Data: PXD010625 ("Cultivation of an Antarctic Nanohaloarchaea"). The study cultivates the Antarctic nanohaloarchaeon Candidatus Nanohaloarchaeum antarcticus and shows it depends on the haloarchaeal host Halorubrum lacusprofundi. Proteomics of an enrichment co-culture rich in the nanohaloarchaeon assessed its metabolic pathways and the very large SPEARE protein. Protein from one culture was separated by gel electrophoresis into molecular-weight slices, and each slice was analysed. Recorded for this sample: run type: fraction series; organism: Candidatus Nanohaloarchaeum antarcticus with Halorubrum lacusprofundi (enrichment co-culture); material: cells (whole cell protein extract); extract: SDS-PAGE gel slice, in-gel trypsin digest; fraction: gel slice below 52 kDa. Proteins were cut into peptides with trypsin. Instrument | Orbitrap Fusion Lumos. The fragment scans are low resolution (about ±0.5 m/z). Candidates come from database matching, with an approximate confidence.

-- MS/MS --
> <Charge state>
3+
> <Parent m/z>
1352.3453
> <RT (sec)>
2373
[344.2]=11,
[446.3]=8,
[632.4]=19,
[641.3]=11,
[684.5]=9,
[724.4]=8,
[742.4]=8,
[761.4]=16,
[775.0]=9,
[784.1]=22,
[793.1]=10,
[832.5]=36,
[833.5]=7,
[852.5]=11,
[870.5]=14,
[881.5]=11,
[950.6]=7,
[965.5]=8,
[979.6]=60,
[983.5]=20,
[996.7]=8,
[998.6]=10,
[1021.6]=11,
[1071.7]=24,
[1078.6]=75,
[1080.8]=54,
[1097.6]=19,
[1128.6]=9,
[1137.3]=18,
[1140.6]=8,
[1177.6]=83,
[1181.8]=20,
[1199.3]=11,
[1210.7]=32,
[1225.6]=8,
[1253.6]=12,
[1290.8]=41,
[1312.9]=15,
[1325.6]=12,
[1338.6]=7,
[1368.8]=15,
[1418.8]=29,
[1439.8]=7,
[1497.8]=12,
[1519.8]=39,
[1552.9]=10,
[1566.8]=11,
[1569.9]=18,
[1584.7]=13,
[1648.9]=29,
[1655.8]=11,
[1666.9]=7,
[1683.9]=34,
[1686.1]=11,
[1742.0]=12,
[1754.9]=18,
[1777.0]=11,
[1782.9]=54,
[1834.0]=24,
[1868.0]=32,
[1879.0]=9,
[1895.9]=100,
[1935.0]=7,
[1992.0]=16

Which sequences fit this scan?
DLDLNDPSNRIDESVVLPAGTGQETQIVVFAEGETAVR [98%]

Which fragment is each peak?
1895.9 b17
1177.6 y11
1078.6 y10
979.6 y9
1782.9 b16
1080.8 y21++
1290.8 y12
1519.8 y14
832.5 y8
1683.9 b15
1868.0 a17
1648.9 y15
1418.8 y13
1071.7 y21-H2O++
1834.0 y17
632.4 y6
1754.9 a16
1137.3 y22++
1992.0 y19
761.4 y7
1368.8 b12
870.5 b8
1584.7 b14
1497.8 b13
1253.6 b11
1566.8 b14-H2O
344.2 b3
1655.8 a15
1777.0 y16
852.5 b8-H2O
793.1 b14++
1879.0 b17-NH3
1225.6 a11
446.3 y4
996.7 y19++
1140.6 b10
1935.0 y18
833.5 y8 13C
1439.8 b27++
1666.9 b15-NH3

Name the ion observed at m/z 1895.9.
The identity of the m/z 1895.9 peak is b17: the first 17 residues (DLDLNDPSNRIDESVVL), charge 1+.

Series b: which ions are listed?
b3, b8, b10, b11, b12, b13, b14, b15, b16, b17 and b27.

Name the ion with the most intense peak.
m/z: 1895.9 | Ion: b17 | Description: the first 17 residues (DLDLNDPSNRIDESVVL), charge 1+

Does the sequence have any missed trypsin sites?
1; cleavage was missed after R10.